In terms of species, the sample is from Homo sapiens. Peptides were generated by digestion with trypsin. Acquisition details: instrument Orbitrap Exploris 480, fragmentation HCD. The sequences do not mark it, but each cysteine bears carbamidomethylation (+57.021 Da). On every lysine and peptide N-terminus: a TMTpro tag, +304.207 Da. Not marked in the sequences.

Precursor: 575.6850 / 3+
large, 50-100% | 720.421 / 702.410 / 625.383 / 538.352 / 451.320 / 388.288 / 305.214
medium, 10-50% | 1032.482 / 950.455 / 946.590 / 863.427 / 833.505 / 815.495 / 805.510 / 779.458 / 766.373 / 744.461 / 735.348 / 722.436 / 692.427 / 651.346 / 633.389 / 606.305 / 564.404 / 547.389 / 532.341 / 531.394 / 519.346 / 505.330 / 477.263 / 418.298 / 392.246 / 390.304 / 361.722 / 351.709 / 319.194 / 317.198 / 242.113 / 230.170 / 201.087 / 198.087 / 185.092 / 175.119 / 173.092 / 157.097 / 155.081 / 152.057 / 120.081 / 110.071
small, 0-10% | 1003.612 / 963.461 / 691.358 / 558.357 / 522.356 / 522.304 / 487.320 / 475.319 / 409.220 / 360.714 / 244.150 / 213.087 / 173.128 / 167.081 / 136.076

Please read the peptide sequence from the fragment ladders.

Taking the precursor at m/z 575.6850 with its charge of 3+, we get a neutral mass of 1724.033 Da.

In the y series, reading runs from the C-terminus and begins at water plus a proton (19.018):
y1 451.320: +432.302 = K(+304.21)
y2 538.352: +87.032 = S
y3 625.383: +87.031 = S
y4 722.436: +97.053 = P
y5 779.458: +57.022 = G
What remains between the final y ion and the whole peptide (MH+)? 945.58 = a gap, left open

b ions read from the N-terminal end; the starting point is a proton (1.007):
b1 392.246: +391.239 = S with the terminal +304.21
b2 505.330: +113.084 = L/I
b3 633.389: +128.059 = Q
b4 720.421: +87.032 = S
b5 833.505: +113.084 = L/I
b6 946.590: +113.085 = L/I
b7 1003.612: +57.022 = G

The peptide that matches is SLQSLLGPSSK, with a calculated mass of 1724.033 Da. The ladders do not distinguish L from I.

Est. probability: 99%
What each peak is: 451.320 = y(1) | 538.352 = y(2) | 625.383 = y(3) | 722.436 = y(4) | 361.722 = y(4)^2 | 779.458 = y(5) | 392.246 = b(1) | 505.330 = b(2) | 633.389 = b(3) | 720.421 = b(4) | 833.505 = b(5) | 946.590 = b(6) | 1003.612 = b(7) | 487.320 = b(2)-18 | 702.410 = b(4)-18 | 815.495 = b(5)-18 | 692.427 = a(4) | 805.510 = a(5) | 155.081 = internal-GP | 157.097 = internal-PS-28 | 167.081 = internal-PS-18 | 185.092 = internal-PS | 242.113 = internal-GPS | 305.214 = intact tag